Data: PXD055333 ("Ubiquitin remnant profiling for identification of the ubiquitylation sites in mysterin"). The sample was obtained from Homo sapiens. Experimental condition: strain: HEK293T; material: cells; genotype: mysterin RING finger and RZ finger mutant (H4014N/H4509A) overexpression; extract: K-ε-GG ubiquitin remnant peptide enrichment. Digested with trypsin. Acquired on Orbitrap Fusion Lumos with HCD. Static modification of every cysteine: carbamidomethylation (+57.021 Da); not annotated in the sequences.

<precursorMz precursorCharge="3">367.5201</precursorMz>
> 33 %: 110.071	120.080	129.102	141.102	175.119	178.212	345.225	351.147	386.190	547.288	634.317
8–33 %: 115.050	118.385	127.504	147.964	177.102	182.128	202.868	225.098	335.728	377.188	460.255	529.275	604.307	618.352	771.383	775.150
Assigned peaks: immonium H (110.071), y1 (175.119), internal-HS (225.098), y3 (345.225), y7-H2O^2 (377.188), y7^2 (386.190), y4 (460.255), y5-H2O (529.275), y5 (547.288), y6 (634.317), y7 (771.383)
ID: SK[GG]HSSDGLR
Probability: 99%
Modifications: a diglycine remnant of ubiquitin on K2 | Molecular formula: C43H73N17O17 | Theoretical neutral mass: 1099.5370 Da | Precursor mass error: +1.3 ppm | Share of listed intensity explained: 49% | Bond coverage: 6 of 8 | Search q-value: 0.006 | Organism: Homo sapiens | Precursor neutral mass: 1099.538 Da